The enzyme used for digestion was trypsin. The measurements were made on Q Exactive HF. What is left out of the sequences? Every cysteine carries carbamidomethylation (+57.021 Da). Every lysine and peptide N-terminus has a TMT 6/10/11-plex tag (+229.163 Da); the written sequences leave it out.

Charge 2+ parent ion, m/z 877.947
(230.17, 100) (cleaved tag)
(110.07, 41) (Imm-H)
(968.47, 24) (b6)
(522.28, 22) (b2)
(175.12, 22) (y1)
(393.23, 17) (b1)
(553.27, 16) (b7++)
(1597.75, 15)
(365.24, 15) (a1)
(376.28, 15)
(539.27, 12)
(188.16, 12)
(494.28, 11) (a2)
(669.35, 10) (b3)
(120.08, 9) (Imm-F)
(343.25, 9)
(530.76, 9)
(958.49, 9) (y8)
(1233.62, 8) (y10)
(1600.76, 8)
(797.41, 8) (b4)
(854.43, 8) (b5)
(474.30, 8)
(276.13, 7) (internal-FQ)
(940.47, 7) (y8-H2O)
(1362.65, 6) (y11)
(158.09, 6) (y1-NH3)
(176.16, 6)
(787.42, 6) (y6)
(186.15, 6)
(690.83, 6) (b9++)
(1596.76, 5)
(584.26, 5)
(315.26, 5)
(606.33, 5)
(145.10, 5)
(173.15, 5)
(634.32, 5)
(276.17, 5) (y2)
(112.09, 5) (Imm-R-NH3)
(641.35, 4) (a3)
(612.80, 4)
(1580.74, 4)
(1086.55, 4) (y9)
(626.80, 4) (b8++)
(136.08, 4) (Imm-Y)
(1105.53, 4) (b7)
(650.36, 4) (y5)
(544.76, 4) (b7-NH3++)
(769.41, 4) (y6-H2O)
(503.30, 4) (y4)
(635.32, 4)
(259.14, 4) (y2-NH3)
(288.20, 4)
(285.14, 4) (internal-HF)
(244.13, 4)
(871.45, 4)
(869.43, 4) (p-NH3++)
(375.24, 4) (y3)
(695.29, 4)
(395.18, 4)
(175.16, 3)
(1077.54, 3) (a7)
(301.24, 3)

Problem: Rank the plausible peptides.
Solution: YEFQGNHFQVTR
Estimated confidence: 99%

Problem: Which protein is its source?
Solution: Dipeptidyl peptidase 3 (Dpp3, Q99KK7), residues 237 to 248 (shared; other genes: 1).